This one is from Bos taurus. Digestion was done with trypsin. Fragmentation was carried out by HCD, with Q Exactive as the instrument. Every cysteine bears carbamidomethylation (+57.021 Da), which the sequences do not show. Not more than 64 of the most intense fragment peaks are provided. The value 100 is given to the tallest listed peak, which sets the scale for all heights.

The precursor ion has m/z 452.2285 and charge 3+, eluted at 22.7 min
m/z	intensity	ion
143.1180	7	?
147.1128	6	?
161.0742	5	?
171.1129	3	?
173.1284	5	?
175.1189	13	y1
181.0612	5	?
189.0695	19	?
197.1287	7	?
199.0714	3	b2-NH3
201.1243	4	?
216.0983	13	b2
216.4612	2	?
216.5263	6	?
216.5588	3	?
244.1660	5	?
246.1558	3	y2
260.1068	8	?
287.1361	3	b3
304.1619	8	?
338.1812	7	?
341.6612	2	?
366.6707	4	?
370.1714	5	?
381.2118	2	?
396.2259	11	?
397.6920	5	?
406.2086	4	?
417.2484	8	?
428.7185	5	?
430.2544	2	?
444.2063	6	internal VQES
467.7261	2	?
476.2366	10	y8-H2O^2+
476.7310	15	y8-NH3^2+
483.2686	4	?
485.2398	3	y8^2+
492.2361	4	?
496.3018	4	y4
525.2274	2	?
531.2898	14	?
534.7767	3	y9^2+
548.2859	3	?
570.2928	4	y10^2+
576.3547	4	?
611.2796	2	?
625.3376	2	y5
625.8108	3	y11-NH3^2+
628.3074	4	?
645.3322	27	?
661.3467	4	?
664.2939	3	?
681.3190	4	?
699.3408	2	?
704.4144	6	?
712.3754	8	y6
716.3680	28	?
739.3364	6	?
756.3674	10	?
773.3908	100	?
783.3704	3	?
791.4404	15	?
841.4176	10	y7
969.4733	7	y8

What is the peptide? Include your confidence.
SQAVQESEHLAR
ID confidence: firm, 99%

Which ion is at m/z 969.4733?
m/z 969.4733 is identified as y8, representing the last 8 residues (QESEHLAR), charge 1+.

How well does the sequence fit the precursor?
Error 0.0 ppm vs. calculated m/z 452.2285.